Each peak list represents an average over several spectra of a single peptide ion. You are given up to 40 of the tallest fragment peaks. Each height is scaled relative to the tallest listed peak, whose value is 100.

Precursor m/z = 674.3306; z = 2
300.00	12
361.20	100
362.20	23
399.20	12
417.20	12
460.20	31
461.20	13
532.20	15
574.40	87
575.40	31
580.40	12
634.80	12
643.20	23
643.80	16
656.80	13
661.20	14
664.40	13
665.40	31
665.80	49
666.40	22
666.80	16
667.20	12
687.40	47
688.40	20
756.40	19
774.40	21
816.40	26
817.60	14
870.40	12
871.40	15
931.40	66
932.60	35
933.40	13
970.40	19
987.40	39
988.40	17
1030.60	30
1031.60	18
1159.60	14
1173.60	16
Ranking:
* TSEVDELNVWR, 0.99
Molecular formula: C58H90N16O21 | Share of listed intensity explained: 85% | Bonds covered: 9 of 10
Peak annotations:
361.20 y2+
574.40 y4+
931.40 y7+
665.80 parent-H2O++
687.40 y5+
987.40 b9+
932.60 y7+ isotope
460.20 y3+
575.40 y4+ isotope
1030.60 y8+
816.40 y6+
362.20 y2+ isotope
643.20 b6-H2O+
774.40 b7+
688.40 y5+ isotope
756.40 b7-H2O+
970.40 b9-NH3+
1031.60 y8+ isotope
988.40 b9+ isotope
1173.60 b10+
871.40 b8-NH3+
532.20 b5+
1159.60 y9+
817.60 y6+ isotope
661.20 b6+
461.20 y3+ isotope
300.00 b3-H2O+
417.20 b4+
399.20 b4-H2O+
580.40 y9++
870.40 b8-H2O+

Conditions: The sample material stems from Danio rerio. Fragmentation was carried out by CID. Expect fragment mass errors of up to 0.5 m/z.